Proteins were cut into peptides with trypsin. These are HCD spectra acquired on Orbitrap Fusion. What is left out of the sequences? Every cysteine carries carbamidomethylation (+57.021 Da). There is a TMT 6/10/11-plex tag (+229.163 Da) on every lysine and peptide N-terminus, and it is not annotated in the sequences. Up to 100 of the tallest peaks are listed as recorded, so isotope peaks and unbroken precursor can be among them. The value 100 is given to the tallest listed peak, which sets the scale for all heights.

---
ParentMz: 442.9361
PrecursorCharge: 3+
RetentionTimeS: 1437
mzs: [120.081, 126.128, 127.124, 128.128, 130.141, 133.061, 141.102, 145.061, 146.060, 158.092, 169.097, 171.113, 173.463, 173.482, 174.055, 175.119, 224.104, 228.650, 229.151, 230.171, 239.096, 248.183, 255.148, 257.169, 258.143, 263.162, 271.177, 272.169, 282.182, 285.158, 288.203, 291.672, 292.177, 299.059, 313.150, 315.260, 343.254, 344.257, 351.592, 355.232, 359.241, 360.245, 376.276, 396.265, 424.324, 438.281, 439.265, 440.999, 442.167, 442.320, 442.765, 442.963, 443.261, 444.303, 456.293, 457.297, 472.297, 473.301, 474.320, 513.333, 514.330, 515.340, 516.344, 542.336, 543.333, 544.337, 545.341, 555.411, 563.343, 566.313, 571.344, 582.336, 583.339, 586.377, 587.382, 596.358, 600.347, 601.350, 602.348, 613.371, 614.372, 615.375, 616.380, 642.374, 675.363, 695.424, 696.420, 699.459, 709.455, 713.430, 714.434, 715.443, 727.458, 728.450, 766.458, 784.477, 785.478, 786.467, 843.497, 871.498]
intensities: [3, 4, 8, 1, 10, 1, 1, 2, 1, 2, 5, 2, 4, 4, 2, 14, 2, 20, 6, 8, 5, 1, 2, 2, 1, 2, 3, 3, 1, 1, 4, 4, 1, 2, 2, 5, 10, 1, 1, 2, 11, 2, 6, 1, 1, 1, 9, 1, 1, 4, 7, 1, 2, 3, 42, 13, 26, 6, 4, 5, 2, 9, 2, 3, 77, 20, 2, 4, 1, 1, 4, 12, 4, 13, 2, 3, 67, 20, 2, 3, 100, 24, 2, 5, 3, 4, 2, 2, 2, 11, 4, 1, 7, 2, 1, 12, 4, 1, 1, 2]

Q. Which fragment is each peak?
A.
ion	m/z
y1	175.119
y2	288.203
y3	359.241
y4	456.293
y4++	228.650
y5++	272.169
y6	600.347
y7	713.430
b1	343.254
b2	472.297
b3	543.333
b4	614.372
b5	727.458
b6	784.477
y1-NH3	158.092
y2-NH3	271.177
y4-H2O	438.281
y4-NH3	439.265
y5-H2O++	263.162
y6-H2O	582.336
y6-H2O++	291.672
y7-H2O	695.424
b4-H2O	596.358
a1	315.260
a3	515.340
a4	586.377
a5	699.459
internal PA-CO	141.102
internal GS	145.061
internal PA	169.097
internal LG	171.113
internal LGS	258.143
internal PAL	282.182
internal GSPA	313.150
whole tag	230.171
reporter ion	126.128
reporter ion	127.124
reporter ion	128.128
reporter ion	130.141
y4++ 13C	229.151
y6-H2O++ 13C	292.177
b1 13C	344.257
y3 13C	360.245
y4 13C	457.297
b2 13C	473.301
a3 13C	516.344
b3 13C	544.337
b3 13C2	545.341
y6-H2O 13C	583.339
a4 13C	587.382
y6 13C	601.350
y6 13C2	602.348
b4 13C	615.375
b4 13C2	616.380
y7 13C	714.434
y7 13C2	715.443
b6 13C	785.478

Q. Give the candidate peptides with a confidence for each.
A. LEAALGSPALR, confident, 99%

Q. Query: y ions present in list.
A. y1, y2, y3, y4, y5, y6 and y7.